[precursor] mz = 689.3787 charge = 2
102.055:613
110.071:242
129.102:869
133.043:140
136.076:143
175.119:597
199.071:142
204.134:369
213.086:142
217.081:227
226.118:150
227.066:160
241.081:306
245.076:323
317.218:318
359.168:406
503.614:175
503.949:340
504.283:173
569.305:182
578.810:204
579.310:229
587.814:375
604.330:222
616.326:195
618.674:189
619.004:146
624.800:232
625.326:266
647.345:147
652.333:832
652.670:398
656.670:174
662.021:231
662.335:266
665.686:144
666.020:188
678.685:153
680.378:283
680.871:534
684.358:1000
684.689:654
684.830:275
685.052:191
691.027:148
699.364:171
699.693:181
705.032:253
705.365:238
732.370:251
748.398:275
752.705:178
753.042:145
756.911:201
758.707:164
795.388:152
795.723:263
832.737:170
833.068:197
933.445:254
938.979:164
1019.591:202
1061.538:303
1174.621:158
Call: SRDPIYSNKLGK
Posterior probability: 99%
Chemical formula: C60H100N18O19
Calculated monoisotopic mass: 1376.7412 Da
Explained intensity: 30%
Bonds covered: 7 of 11
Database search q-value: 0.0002
Measured neutral mass: 1376.743 Da
Ions assigned:
102.055:613 <?>
110.071:242 <?>
129.102:869 <y1-H2O+>
133.043:140 <?>
136.076:143 <Y immonium>
175.119:597 <?>
199.071:142 <?>
204.134:369 <y2+>
213.086:142 <?>
217.081:227 <?>
226.118:150 <?>
227.066:160 <?>
241.081:306 <?>
245.076:323 <?>
317.218:318 <y3+>
359.168:406 <b3+>
503.614:175 <?>
503.949:340 <?>
504.283:173 <?>
569.305:182 <b5+>
578.810:204 <b10-H2O++>
579.310:229 <b10-H2O++ 13C>
587.814:375 <b10++>
604.330:222 <?>
616.326:195 <b11++>
618.674:189 <?>
619.004:146 <?>
624.800:232 <?>
625.326:266 <?>
647.345:147 <?>
652.333:832 <?>
652.670:398 <?>
656.670:174 <?>
662.021:231 <?>
662.335:266 <?>
665.686:144 <?>
666.020:188 <?>
678.685:153 <?>
680.378:283 <p-H2O++>
680.871:534 <p-NH3++>
684.358:1000 <?>
684.689:654 <?>
684.830:275 <?>
685.052:191 <?>
691.027:148 <?>
699.364:171 <?>
699.693:181 <?>
705.032:253 <?>
705.365:238 <?>
732.370:251 <b6+>
748.398:275 <?>
752.705:178 <?>
753.042:145 <?>
756.911:201 <?>
758.707:164 <?>
795.388:152 <?>
795.723:263 <?>
832.737:170 <?>
833.068:197 <?>
933.445:254 <b8+>
938.979:164 <?>
1019.591:202 <y9+>
1061.538:303 <b9+>
1174.621:158 <b10+>

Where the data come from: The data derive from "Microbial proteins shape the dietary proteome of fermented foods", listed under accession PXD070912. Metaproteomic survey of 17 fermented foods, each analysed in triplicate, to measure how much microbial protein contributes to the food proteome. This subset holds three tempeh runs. Experimental condition: material: tempeh; extract: SDS lysate, S-Trap tryptic peptides. The digest was prepared with trypsin. Setup: Orbitrap Exploris 480, HCD.